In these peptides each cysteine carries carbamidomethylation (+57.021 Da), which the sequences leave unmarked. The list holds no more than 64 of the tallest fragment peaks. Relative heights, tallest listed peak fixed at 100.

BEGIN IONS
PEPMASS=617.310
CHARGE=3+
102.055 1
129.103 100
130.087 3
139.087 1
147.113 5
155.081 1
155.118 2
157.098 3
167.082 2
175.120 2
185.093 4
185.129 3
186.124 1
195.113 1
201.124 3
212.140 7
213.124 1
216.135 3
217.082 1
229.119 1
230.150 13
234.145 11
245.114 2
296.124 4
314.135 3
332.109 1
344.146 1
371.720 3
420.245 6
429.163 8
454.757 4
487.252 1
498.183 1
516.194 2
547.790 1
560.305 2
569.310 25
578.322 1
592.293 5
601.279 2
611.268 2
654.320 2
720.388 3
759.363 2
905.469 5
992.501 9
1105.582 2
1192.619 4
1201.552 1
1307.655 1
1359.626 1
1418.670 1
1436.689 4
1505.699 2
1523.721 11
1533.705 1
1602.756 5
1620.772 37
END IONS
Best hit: TKPSEDSLSGQKGDSVSK
Probability correct: 99%
Mods: none; Explained intensity: 82%; From protein: RNA-binding protein FXR2 (FXR2, P51116); Taxon: Homo sapiens; Observed mass: 1848.908 Da
Assigned peaks: {"y1-H2O": 129.103, "y16": 1620.772, "b2": 230.150, "y15": 1523.721, "y2": 234.145, "y10": 992.501, "int. PSED": 429.163, "b2-H2O": 212.140, "y4": 420.245, "y6": 592.293, "y16-H2O": 1602.756, "y9": 905.469, "y1": 147.113, "int. PS": 185.093, "y12": 1192.619, "y14": 1436.689, "int. PSE-H2O": 296.124, "int. PS-CO": 157.098, "y7": 720.388, "int. SL": 201.124, "y1-NH3": 130.087, "y2-H2O": 216.135, "int. PSE": 314.135, "int. PS-H2O": 167.082, "int. PSEDS": 516.194, "y11": 1105.582, "b15²⁺": 759.363, "y13²⁺": 654.320, "y15-H2O": 1505.699, "y13": 1307.655, "imm(E)": 102.055, "y14-H2O": 1418.670, "int. KG": 186.124, "b2-NH3": 213.124, "int. SE": 217.082, "int. SED": 332.109}

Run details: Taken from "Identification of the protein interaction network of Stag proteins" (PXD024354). The material is from Homo sapiens. Recorded for this sample: strain: HCT116 RAD21-mAID-mClover OsTIR1; material: chromatin-bound protein immunoprecipitate. The protein sample was treated with trypsin for digestion. These spectra were measured on Q Exactive. Where isotope peaks gave a fragment's charge, it was converted to its singly charged m/z.